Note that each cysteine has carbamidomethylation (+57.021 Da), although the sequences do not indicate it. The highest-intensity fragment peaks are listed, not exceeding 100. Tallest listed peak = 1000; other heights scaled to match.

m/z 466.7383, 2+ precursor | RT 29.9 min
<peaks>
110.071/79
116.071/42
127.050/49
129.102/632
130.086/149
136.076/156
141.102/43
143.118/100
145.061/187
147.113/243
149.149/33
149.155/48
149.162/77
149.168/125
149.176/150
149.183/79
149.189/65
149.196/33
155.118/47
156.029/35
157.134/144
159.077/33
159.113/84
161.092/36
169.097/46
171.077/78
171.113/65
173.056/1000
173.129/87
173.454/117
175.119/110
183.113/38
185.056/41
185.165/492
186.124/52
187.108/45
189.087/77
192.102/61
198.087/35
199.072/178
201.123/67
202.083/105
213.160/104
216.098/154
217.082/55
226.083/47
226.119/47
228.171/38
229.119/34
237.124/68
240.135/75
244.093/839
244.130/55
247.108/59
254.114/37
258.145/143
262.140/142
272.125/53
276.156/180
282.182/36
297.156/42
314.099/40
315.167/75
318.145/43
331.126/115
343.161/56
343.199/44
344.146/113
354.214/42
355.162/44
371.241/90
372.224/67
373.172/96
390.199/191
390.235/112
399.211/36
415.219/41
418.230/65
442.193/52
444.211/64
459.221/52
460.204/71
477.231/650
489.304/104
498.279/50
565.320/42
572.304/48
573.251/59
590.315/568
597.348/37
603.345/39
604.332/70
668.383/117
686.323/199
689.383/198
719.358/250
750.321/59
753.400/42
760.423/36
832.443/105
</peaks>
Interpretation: DGAVISNEK [secure, 99%]
Elemental formula: C38H65N11O16; Theoretical neutral mass: 931.4611 Da; Explained intensity: 53%; Cleavages seen: 7 of 8; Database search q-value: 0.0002; Protein match: ATPase/histidine kinase/DNA gyrase B/HSP90 domain protein (HMPREF0397_0772, D5RC37); Protein positions: 116-124; Organism: Fusobacterium nucleatum
Labelled peaks: 173.06 b2, 244.09 b3, 477.23 y4, 129.10 y1-H2O, 590.32 y5, 147.11 y1, 689.38 y6, 390.20 y3, 145.06 a2, 276.16 y2, 216.10 a3, 130.09 y1-NH3, 258.15 y2-H2O, 331.13 SNE internal, 202.08 SN internal, 143.12 AV-CO internal, 373.17 y3-NH3, 173.13 IS-CO internal, 315.17 a4, 460.20 y4-NH3, 201.12 IS internal, 171.11 AV internal, 444.21 ISNE internal, 343.16 b4, 459.22 y4-H2O, 572.30 y5-H2O, 226.08 b3-H2O, 183.11 IS-H2O internal, 760.42 y7
Probably co-isolated: VLDDVKDK, charge 2, m/z 466.26; its peaks: 213.16 b2, 262.14 y2, 390.24 y3, 489.30 y4, 604.33 y5, 719.36 y6, 832.44 y7

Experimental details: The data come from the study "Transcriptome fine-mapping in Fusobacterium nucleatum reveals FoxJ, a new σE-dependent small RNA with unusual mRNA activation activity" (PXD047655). Sampled organism(s): Fusobacterium nucleatum subsp. nucleatum ATCC 23726. Recorded for this sample: strain: ATCC 23726; material: cells; genome: NZ_CP028109.1. Proteins were subjected to digestion with trypsin. These are HCD spectra acquired on Orbitrap Fusion.